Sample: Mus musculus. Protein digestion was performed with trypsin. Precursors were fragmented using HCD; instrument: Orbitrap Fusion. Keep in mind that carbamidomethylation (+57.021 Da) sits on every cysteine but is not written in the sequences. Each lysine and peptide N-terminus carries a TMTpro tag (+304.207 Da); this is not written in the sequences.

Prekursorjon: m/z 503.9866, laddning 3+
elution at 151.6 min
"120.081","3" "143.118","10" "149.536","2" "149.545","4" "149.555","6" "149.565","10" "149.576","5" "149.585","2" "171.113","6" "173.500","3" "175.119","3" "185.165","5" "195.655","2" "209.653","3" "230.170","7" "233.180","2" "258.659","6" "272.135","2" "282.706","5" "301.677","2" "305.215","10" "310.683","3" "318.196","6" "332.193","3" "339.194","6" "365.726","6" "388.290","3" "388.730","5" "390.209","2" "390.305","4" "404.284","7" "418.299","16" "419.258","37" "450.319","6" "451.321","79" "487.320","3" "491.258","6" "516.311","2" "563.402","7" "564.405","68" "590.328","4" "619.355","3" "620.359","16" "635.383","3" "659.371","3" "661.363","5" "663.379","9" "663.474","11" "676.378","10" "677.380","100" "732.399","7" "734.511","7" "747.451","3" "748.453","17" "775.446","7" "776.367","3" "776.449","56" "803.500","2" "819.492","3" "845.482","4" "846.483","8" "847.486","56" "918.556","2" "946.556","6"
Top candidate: LSDGVAVLK (firm)
Mods: only the fixed ones; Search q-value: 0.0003; Observed mass: 1508.938 Da
Identified fragments: int VA-CO 143.118, int VA 171.113, y2++ 282.706, cleaved tag 305.215, a1 390.305, b1 418.299, y1 451.321, b2-H2O 487.320, y2 564.405, b3 620.359, b4-H2O 659.371, y3 663.474, b4 677.380, y4 734.511, a5 748.453, b5 776.449, a6 819.492, b6 847.486, a7 918.556, b7 946.556